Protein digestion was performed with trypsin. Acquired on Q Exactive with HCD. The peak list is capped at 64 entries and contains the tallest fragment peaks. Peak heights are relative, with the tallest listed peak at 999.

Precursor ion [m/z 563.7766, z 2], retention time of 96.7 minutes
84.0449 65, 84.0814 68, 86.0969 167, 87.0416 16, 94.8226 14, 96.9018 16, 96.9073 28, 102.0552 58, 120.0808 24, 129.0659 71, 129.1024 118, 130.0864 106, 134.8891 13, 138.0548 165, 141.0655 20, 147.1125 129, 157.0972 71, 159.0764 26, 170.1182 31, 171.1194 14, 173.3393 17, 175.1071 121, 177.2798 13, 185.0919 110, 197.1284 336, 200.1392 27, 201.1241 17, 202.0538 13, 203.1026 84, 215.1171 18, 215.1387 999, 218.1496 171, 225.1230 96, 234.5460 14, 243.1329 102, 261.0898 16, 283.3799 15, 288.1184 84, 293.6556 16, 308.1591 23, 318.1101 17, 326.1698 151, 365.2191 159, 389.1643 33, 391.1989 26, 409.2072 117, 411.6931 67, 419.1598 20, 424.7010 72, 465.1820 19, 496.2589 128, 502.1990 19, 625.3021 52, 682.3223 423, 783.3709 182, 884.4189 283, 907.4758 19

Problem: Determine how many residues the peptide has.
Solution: Residues: 10.

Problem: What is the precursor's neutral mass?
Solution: Multiplying (m/z − 1.00728) by 2 gives a neutral mass of 1125.539 Da.

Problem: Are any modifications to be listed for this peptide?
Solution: None to report.

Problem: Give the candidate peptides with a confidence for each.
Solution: EITTGEMFAK (confidence 99%)

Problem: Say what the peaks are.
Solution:
84.0449	immonium E-H2O
84.0814	immonium K-NH3
86.0969	immonium L/I
102.0552	a1
120.0808	immonium F
129.1024	y1-H2O
130.0864	y1-NH3
141.0655	internal TG-H2O
147.1125	y1
159.0764	internal TG
175.1071	internal TT-CO
185.0919	internal TT-H2O
200.1392	y2-H2O
201.1241	y2-NH3
203.1026	internal TT
215.1387	a2
218.1496	y2
225.1230	b2-H2O
243.1329	b2
261.0898	internal EM
288.1184	internal TGE
318.1101	internal GEM
326.1698	b3-H2O
365.2191	y3
389.1643	internal TTGE
419.1598	internal TGEM
465.1820	internal GEMF
496.2589	y4
625.3021	y5
682.3223	y6
783.3709	y7
884.4189	y8